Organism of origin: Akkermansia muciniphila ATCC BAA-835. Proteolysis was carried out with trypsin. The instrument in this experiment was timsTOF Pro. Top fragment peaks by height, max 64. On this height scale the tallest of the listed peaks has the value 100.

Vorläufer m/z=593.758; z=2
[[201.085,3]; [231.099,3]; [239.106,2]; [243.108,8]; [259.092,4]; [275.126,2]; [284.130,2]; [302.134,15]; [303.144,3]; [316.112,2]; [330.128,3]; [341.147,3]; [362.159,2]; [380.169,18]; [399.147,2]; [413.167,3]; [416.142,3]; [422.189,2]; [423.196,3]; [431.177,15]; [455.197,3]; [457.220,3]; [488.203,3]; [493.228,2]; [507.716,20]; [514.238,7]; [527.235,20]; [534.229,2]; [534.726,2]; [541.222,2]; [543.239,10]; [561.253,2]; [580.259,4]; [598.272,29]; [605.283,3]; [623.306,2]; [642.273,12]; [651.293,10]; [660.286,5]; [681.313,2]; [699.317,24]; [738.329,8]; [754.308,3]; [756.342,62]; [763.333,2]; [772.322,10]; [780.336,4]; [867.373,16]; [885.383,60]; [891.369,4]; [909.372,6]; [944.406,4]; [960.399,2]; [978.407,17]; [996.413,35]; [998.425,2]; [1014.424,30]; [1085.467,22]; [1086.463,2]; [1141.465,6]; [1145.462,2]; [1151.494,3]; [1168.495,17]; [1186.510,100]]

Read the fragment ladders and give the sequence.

Neutral precursor mass: 1185.501 Da, from m/z 593.758 at charge 2+.

y ions in order from the C-terminus, measured from water plus a proton (19.018):
y2 243.108: +224.090 = a gap, perhaps H + S
y3 380.169: +137.061 = H
y4 527.235: +147.066 = F
y5 598.272: +71.037 = A
y6 699.317: +101.045 = T
y7 756.342: +57.025 = G
y8 885.383: +129.041 = E
y9 1014.424: +129.041 = E
y10 1085.467: +71.043 = A
Delta mass, final y ion to intact peptide (MH+): 101.04 = T

b ladder from the N-terminus, baseline proton = 1.007:
b ion 302.134: +301.127 = a gap of unknown composition
b ion 431.177: +129.043 = E
b ion 488.203: +57.026 = G
b ion 660.286: +172.083 = a gap, perhaps A + T
b ion 944.406: +284.120 = a gap, perhaps F + H
From the final b ion to the full peptide (MH+, water subtracted): 224.09 = a gap, perhaps H + S

These steps get as far as TAEEGTAFH(224.090 Da), leaving the gaps open.

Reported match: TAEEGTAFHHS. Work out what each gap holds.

The gap of 224.090 is HS, calculated 224.091.
Total: 1185.505 Da calculated, 1185.501 Da from the precursor.

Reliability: near certain
Ion assignments: int AE 201.085, int EE-CO 231.099, y2 243.108, int EE 259.092, int HH 275.126, b3 302.134, int EEG 316.112, int AEE 330.128, y3-H2O 362.159, y3 380.169, b4-H2O 413.167, b4 431.177, int TAFH 457.220, b5 488.203, int AFHH 493.228, y9(2+) 507.716, y4 527.235, y10-H2O(2+) 534.229, y10-H2O(2+)+i 534.726, y10(2+) 543.239, y5-H2O 580.259, y5 598.272, b7-H2O 642.273, b7 660.286, y6-H2O 681.313, y6 699.317, y7-H2O 738.329, y7 756.342, y8-H2O 867.373, y8 885.383, b9 944.406, y9-H2O 996.413, y9 1014.424, y10 1085.467, y10+i 1086.463, prec 1186.510